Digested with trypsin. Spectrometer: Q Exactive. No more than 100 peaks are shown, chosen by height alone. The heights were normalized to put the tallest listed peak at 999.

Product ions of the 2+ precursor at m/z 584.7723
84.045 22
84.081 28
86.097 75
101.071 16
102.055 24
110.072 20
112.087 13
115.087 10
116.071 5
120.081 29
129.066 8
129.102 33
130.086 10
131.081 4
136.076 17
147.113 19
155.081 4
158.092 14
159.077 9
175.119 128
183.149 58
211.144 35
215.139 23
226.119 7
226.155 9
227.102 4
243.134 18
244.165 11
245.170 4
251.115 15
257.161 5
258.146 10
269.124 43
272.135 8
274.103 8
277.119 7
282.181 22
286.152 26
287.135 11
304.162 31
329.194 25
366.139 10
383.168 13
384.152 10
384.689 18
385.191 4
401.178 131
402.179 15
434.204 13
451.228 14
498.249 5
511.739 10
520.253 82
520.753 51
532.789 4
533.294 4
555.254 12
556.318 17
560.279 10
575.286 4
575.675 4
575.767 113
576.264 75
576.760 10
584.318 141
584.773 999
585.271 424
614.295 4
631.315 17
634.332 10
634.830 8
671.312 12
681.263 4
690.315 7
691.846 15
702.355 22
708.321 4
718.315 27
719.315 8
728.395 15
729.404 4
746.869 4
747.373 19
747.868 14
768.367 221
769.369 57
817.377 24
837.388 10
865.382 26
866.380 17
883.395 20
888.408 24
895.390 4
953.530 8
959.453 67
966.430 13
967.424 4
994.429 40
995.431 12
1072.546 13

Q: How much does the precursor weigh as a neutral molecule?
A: A neutral mass of 1167.530 Da follows from (m/z − 1.00728) × 2.

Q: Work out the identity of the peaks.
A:
ion	m/z
E-18 immonium	84.045
a1	102.055
R-17 immonium	112.087
F immonium	120.081
Y immonium	136.076
internal PG	155.081
y1-17	158.092
y1	175.119
b2-17	269.124
internal RD	272.135
internal FE	277.119
b2	286.152
y2-17	287.135
y2	304.162
b3-18	383.168
b3-17	384.152
y6(2+)	384.689
y6(2+) isotope	385.191
b3	401.178
b3 isotope	402.179
y3-17	434.204
y3	451.228
y8-17(2+)	511.739
y8(2+)	520.253
y8(2+) isotope	520.753
b5	555.254
parent-18(2+)	575.767
parent-18(2+) isotope	576.264
parent(2+)	584.773
parent(2+) isotope	585.271
y4	614.295
y5	671.312
b6	718.315
b6 isotope	719.315
y6	768.367
y6 isotope	769.369
a7	837.388
b7	865.382
b7 isotope	866.380
y7	883.395
a8	966.430
b8	994.429
b8 isotope	995.431

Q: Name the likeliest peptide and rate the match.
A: {"ERDPGYFER": "99%"}

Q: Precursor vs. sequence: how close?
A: The deviation from the calculated m/z of 584.7727 is -0.7 ppm.